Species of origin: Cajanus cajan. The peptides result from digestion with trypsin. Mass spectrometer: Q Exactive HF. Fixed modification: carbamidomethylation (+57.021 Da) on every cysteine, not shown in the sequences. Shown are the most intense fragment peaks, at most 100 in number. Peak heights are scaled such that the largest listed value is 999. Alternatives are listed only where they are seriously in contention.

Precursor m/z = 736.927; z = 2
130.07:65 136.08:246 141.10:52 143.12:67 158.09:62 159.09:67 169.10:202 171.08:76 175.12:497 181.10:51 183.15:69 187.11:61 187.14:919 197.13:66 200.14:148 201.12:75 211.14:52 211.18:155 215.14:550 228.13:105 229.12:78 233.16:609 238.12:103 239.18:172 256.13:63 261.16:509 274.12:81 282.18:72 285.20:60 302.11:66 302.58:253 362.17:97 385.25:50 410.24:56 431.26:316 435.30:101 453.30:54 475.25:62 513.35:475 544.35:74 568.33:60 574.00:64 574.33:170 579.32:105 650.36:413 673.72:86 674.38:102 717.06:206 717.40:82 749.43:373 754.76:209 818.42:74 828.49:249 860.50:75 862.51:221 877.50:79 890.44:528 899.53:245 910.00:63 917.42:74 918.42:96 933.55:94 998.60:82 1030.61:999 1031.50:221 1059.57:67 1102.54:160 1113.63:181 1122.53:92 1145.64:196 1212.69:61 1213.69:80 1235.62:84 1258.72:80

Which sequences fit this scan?
1) TLLDPALVAGFTVR 0.99

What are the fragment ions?
y1-NH3: 158.09
y1: 175.12
a2: 187.14
b2-H2O: 197.13
b2: 215.14
internal VAG: 228.13
internal PAL: 282.18
y5: 579.32
y6: 650.36
y7: 749.43
y8: 862.51
y9: 933.55
y10: 1030.61
y11: 1145.64
y12: 1258.72

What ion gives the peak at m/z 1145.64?
What appears at m/z 1145.64 is y11, namely the last 11 residues (DPALVAGFTVR), charge 1+.

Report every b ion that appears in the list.
b2.

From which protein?
ATP synthase delta chain, chloroplastic (KK1_008212, A0A151U827), residues 205 to 218.